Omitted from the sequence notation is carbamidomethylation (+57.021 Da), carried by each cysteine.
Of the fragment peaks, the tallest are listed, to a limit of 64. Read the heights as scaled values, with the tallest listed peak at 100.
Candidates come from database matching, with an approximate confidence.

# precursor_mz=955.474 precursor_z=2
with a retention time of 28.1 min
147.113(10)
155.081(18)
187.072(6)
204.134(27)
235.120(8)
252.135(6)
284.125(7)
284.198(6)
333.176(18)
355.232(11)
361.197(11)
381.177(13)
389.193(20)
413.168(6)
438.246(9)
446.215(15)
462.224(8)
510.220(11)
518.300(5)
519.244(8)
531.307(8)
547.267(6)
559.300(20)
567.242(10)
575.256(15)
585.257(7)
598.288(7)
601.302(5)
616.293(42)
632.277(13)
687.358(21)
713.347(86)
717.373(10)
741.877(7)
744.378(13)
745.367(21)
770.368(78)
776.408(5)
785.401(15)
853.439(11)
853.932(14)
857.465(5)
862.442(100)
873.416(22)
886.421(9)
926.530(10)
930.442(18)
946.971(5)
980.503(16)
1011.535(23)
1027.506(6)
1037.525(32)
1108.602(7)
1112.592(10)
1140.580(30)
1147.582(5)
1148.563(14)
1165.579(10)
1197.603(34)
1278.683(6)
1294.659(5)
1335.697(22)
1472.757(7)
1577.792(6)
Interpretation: GEPGPHGIQGPIGPPGEEGK
Estimated probability: 99%
Calculated mass: 1908.9330 Da | Bonds covered: 18 of 19 | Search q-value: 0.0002 | Protein match: Collagen type V alpha 2 chain (COL5A2, A0A8C0N620) | Protein positions: 483-502 | Organism: Canis lupus | Neutral mass: 1908.933 Da | Order not shown by the fragments: G1-E2
What each peak is:
m/z 147.113: y1+
m/z 204.134: y2+
m/z 333.176: y3+
m/z 462.224: y4+
m/z 519.244: y5+
m/z 616.293: y6+
m/z 713.347: y7+
m/z 770.368: y8+
m/z 980.503: y10+
m/z 1037.525: y11+
m/z 1165.579: y12+
m/z 1278.683: y13+
m/z 1335.697: y14+
m/z 1472.757: y15+
m/z 785.401: y16++
m/z 862.442: y18++
m/z 187.072: b2+
m/z 284.125: b3+
m/z 575.256: b6+
m/z 632.277: b7+
m/z 745.367: b8+
m/z 873.416: b9+
m/z 930.442: b10+
m/z 1027.506: b11+
m/z 1140.580: b12+
m/z 1197.603: b13+
m/z 1294.659: b14+
m/z 1577.792: b17+
m/z 598.288: y6-H2O+
m/z 1147.582: y12-H2O+
m/z 1148.563: y12-NH3+
m/z 776.408: y16-H2O++
m/z 853.439: y18-H2O++
m/z 853.932: y18-NH3++
m/z 687.358: b15-H2O++
m/z 1112.592: a12+
m/z 946.971: parent-NH3++
m/z 155.081: PG internal
m/z 235.120: PH internal
m/z 252.135: PGP internal
m/z 381.177: EPGP internal
m/z 389.193: PGPH internal
m/z 413.168: PGEE internal
m/z 446.215: PGPHG internal
m/z 510.220: PPGEE internal
m/z 559.300: PGPHGI internal
m/z 567.242: PPGEEG internal

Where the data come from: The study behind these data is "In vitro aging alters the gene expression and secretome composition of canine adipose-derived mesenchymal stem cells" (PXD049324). The sample was taken from Canis lupus familiaris. Sample details: strain: adipose-derived mesenchymal stem cells; material: secretome (conditioned culture medium); health: healthy donor; medium: serum-free DMEM low glucose, 48 h; extract: TCA/deoxycholate protein precipitation, trypsin digest. The digestion used trypsin. The instrument used was Q Exactive Plus.